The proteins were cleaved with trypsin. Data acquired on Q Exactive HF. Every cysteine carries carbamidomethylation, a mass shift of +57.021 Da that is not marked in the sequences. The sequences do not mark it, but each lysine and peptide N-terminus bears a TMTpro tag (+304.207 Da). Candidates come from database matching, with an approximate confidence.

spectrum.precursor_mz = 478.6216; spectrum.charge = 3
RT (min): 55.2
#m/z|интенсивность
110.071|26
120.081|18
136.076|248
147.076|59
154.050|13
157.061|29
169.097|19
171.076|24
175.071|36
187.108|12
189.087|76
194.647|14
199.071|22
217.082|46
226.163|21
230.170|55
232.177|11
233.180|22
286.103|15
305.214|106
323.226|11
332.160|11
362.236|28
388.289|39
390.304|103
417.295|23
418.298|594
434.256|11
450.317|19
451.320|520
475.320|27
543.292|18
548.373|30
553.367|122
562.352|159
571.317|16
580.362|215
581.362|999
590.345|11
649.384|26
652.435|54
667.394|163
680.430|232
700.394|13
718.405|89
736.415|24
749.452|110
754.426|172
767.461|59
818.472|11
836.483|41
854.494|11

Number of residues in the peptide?
Peptide length = 7 residues.

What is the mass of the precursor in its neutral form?
Neutral mass = 3 × (m/z − 1.00728) = 1432.843 Da.

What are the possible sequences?
LYVSSEK
Match probability: 0.99

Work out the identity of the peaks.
[(136.076, "imm Y"), (147.076, "int(SS-CO)"), (157.061, "int(SS-H2O)"), (169.097, "int(VS-H2O)"), (175.071, "int(SS)"), (187.108, "int(VS)"), (189.087, "int(SE-CO)"), (199.071, "int(SE-H2O)"), (217.082, "int(SE)"), (226.163, "y1^2"), (305.214, "cleaved tag"), (390.304, "a1"), (418.298, "b1"), (451.320, "y1"), (553.367, "a2"), (562.352, "y2-H2O"), (580.362, "y2"), (581.362, "b2"), (649.384, "y3-H2O"), (652.435, "a3"), (667.394, "y3"), (680.430, "b3"), (736.415, "y4-H2O"), (749.452, "b4-H2O"), (754.426, "y4"), (767.461, "b4"), (836.483, "b5-H2O"), (854.494, "b5")]

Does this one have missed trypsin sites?
It has none.

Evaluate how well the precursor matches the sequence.
The theoretical m/z is 478.6214, which gives an error of +0.5 ppm.